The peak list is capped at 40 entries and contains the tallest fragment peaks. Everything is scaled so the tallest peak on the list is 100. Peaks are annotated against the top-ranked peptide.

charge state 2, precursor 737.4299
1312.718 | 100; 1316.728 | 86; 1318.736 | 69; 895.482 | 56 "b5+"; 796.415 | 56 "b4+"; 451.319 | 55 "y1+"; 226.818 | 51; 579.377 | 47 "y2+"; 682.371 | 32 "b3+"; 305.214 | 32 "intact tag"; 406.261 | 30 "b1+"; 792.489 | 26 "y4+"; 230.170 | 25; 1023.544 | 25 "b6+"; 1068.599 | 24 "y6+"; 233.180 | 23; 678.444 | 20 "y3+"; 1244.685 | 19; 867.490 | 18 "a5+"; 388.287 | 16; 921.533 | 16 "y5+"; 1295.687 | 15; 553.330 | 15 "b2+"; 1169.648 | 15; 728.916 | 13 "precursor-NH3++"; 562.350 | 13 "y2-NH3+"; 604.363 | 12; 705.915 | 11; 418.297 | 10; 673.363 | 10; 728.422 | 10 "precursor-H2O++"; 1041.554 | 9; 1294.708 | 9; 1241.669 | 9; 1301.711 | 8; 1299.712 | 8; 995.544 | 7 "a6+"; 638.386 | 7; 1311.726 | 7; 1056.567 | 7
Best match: [TMTpro]-TFENVQK[TMTpro] 0.99
Chemical formula: C54[13C]14H110N12[15N]4O19; Calculated monoisotopic mass: 1472.8484 Da; Backbone bonds with an ion: 6 of 6; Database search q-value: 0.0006; Source protein: UDP-N-acetylmuramate--L-alanine ligase (murC, P61676); Protein's organism: Bdellovibrio bacteriovorus

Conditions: The sample was prepared from Bdellovibrio bacteriovorus HD100. Recorded for this sample: strain: HD100 and K-12 MG1655; material: cell pellet; genotype: wild type; medium: Ca/HEPES buffer. Proteins were subjected to digestion with trypsin. Spectrometer: Orbitrap Fusion Lumos.